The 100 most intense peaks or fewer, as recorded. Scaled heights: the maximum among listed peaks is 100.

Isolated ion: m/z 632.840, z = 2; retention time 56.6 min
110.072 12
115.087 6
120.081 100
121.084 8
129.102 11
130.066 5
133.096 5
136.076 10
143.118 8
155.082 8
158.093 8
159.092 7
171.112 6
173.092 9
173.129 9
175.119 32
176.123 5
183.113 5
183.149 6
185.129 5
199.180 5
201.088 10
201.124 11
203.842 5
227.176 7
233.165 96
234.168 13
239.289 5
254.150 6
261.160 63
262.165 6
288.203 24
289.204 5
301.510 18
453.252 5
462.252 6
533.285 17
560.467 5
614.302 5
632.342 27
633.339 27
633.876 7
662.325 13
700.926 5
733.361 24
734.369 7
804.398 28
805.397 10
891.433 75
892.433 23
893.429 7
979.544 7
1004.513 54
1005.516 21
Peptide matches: {"FLLSAAEAWTR": "near certain"}
Molecular formula: C59H89N15O16
Calculated monoisotopic mass: 1263.6612 Da
Share of listed intensity explained: 74%
Bond coverage: 8 of 10
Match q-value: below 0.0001
Measured neutral mass: 1263.665 Da
Matched peaks: [(120.081, "imm. F"), (121.084, "imm. F isotope"), (158.093, "y1-NH3"), (159.092, "imm. W"), (173.092, "internal AE-CO"), (173.129, "internal LS-CO"), (175.119, "y1"), (176.123, "y1 isotope"), (183.113, "internal LS-H2O"), (199.180, "internal LL-CO"), (201.088, "internal AE"), (201.124, "internal LS"), (227.176, "internal LL"), (233.165, "a2"), (234.168, "a2 isotope"), (261.160, "b2"), (262.165, "b2 isotope"), (462.252, "y3"), (533.285, "y4"), (662.325, "y5"), (733.361, "y6"), (734.369, "y6 isotope"), (804.398, "y7"), (805.397, "y7 isotope"), (891.433, "y8"), (892.433, "y8 isotope"), (893.429, "y8 2nd isotope"), (1004.513, "y9"), (1005.516, "y9 isotope")]

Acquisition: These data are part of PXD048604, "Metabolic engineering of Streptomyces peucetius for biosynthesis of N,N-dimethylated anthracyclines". The sample comes from Streptomyces peucetius subsp. caesius. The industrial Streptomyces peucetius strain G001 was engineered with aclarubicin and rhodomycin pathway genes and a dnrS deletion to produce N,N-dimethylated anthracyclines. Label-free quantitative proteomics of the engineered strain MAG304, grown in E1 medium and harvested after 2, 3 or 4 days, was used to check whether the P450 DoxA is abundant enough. Cleaved with trypsin. Instrument and fragmentation method: Q Exactive HF, HCD.